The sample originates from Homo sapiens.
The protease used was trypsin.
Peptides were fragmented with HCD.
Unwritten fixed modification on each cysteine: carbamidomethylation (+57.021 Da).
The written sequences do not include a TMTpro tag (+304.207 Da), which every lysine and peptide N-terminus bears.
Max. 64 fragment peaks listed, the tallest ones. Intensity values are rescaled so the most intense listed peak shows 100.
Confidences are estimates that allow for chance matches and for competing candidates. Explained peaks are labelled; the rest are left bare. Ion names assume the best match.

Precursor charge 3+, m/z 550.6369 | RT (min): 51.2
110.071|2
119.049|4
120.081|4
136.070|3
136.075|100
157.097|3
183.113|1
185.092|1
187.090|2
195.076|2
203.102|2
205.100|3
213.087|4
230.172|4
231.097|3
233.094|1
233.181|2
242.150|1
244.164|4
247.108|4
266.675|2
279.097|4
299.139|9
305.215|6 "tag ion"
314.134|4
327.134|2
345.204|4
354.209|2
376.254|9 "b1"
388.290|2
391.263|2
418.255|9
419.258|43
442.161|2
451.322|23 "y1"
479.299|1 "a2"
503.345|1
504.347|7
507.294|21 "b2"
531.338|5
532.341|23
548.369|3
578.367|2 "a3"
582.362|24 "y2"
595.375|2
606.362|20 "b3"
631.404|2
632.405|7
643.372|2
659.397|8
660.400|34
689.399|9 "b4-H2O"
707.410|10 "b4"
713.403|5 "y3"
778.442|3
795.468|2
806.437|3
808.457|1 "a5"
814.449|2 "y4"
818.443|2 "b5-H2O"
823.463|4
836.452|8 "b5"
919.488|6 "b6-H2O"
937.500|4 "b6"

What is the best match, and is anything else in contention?
AMVTETMMK (prob. 99%)

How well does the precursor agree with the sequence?
Since the calculated m/z is 550.6355, the error works out to +2.5 ppm.

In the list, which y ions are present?
y1, y2, y3 and y4.

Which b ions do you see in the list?
b1, b2, b3, b4, b5 and b6.